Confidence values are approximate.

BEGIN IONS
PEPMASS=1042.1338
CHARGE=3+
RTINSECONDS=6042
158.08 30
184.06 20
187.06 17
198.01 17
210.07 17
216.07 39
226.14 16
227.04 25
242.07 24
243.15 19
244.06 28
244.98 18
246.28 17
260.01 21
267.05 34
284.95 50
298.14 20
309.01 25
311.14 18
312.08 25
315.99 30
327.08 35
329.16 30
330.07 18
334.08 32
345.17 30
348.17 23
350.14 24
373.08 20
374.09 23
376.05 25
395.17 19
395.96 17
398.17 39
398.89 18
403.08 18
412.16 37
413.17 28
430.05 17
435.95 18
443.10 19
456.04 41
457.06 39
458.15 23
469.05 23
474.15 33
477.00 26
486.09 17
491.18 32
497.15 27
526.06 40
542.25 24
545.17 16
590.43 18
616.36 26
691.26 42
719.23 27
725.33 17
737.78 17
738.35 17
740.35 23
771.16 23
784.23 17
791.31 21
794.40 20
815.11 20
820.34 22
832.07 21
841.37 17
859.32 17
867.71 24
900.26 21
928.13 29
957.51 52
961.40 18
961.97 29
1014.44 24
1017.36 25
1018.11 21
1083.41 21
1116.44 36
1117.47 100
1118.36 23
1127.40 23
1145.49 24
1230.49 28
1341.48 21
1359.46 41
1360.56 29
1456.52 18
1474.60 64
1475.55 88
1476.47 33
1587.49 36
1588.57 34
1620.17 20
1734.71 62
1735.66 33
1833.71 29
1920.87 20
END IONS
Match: [Carbamyl]-NSGDGC[Carbamidomethyl]LESQLSVFLDEIC[Carbamidomethyl]HETELSNK 75%; another sequence or form 25%
Measured neutral mass: 3123.380 Da
Labelled peaks:
m/z 348.17: y3
m/z 691.26: y6
m/z 820.34: y7
m/z 957.51: y8
m/z 1117.47: y9
m/z 1230.49: y10
m/z 1359.46: y11
m/z 1474.60: y12
m/z 737.78: y12^2+
m/z 794.40: y13^2+
m/z 1734.71: y14
m/z 867.71: y14^2+
m/z 1833.71: y15
m/z 1920.87: y16
m/z 1017.36: y17^2+
m/z 158.08: b1
m/z 474.15: b5
m/z 244.06: y2-NH3
m/z 227.04: b2-H2O
m/z 719.23: a7
m/z 1118.36: y9 13C
m/z 1360.56: y11 13C
m/z 1735.66: y14 13C

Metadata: The sample was digested using trypsin. Method used for fragmentation: HCD. Expect fragment mass errors of up to 0.5 m/z.